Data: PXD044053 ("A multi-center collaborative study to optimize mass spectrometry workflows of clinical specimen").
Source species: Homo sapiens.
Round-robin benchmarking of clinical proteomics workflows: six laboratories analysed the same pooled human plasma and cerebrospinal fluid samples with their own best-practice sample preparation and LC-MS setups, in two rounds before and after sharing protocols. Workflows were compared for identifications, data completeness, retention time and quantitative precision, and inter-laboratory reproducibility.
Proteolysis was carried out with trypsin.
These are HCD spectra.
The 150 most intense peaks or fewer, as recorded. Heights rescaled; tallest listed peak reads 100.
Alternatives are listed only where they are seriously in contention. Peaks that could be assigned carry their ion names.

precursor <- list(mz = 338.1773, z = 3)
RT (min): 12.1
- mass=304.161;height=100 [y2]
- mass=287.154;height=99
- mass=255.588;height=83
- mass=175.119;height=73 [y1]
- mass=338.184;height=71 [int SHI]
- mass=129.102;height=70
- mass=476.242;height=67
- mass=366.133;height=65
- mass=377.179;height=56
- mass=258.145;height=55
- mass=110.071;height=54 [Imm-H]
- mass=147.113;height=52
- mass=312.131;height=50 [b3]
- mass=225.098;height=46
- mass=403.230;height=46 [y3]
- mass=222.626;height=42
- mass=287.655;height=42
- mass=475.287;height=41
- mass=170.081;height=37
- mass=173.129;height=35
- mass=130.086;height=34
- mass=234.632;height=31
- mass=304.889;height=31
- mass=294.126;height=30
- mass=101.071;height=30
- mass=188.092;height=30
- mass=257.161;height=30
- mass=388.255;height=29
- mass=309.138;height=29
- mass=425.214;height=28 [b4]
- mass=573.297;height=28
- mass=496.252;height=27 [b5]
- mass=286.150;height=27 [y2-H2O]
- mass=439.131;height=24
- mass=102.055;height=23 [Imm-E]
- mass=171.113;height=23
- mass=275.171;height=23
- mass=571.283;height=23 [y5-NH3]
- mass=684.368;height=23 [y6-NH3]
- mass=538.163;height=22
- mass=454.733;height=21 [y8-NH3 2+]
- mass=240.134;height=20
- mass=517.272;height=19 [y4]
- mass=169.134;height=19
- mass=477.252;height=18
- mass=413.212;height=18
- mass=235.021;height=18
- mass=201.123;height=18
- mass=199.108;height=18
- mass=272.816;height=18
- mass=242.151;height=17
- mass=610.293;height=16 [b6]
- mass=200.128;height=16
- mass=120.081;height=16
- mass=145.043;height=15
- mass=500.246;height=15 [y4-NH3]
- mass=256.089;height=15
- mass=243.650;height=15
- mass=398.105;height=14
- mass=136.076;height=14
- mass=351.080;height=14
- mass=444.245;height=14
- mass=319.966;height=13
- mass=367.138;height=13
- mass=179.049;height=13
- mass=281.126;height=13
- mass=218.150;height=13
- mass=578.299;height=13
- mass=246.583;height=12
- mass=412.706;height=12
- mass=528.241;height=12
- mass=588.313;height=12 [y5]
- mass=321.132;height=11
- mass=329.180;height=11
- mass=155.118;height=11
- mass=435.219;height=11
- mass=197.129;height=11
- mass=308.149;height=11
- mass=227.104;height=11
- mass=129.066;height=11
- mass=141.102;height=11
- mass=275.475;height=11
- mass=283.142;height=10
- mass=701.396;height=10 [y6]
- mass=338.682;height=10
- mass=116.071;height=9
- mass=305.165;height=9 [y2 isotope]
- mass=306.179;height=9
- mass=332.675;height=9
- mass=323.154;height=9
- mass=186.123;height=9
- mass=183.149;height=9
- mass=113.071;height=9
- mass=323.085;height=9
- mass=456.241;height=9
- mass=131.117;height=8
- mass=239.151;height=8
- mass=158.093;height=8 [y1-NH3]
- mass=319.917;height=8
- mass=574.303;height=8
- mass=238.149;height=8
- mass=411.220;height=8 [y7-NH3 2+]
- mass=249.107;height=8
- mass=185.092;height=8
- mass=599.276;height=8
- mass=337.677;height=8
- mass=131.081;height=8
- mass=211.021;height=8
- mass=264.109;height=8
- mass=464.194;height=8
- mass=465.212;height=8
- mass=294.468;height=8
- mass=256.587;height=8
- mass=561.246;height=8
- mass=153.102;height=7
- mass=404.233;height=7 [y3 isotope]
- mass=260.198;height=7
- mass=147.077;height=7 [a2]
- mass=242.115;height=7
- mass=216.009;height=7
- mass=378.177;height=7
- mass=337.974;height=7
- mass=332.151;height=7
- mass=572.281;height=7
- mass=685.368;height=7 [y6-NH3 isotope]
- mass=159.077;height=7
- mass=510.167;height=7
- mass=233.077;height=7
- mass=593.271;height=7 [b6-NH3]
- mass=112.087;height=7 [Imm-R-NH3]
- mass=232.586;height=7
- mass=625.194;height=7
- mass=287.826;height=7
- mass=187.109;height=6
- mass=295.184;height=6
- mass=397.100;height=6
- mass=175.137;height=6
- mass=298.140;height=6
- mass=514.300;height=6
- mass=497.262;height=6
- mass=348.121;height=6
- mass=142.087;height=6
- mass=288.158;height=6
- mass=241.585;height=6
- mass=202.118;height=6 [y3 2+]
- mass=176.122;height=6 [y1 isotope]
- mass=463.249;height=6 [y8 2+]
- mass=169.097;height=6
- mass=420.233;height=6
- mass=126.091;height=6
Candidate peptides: {"SSHIANVER": "99%"}
Theoretical neutral mass: 1011.5098 Da | Error: +0.3 ppm | Explained intensity: 25% | Bond coverage: 7 of 8 | Measured neutral mass: 1011.510 Da